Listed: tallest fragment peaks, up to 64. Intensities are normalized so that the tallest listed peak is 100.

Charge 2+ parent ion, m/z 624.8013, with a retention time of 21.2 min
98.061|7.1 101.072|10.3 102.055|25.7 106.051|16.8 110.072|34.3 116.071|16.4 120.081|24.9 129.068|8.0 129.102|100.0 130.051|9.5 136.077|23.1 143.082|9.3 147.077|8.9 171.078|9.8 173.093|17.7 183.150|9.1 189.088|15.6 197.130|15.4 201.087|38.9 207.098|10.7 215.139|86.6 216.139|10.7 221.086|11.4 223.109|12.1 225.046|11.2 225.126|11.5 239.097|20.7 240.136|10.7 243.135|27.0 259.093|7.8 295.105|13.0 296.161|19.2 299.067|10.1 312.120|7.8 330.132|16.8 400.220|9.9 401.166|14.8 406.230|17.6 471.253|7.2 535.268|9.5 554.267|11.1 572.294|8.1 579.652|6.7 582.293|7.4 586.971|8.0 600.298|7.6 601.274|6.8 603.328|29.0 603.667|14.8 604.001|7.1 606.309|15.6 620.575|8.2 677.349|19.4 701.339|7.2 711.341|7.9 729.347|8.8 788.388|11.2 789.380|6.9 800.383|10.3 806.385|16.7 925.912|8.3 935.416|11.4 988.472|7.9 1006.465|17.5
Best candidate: EIAEEAAEKATS [almost certain]
Chemical formula: C51H85N13O23
Share of listed intensity explained: 41%
Bonds covered: 9 of 11
Protein: Caveolae-associated protein 2 (CAVIN2, O95810)
Protein positions: 350-361
Protein's organism: Homo sapiens
Peaks accounted for:
102.055,a1
106.051,y1
189.088,y2-H2O
207.098,y2
215.139,a2
216.139,a2 isotope
225.126,b2-H2O
243.135,b2
296.161,b3-H2O
312.120,internal-AEE-H2O
330.132,internal-AEE
400.220,internal-AAEK
401.166,internal-AEEA
406.230,y4
535.268,y5
572.294,b11^2+
606.309,y6
677.349,y7
788.388,y8-H2O
789.380,y8-NH3
806.385,y8
935.416,y9
988.472,y10-H2O
1006.465,y10

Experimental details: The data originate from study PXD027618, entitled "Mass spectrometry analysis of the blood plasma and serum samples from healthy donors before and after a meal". The sample is from Homo sapiens. Which protease was used? None; the peptides were measured undigested. The data come from Q Exactive HF.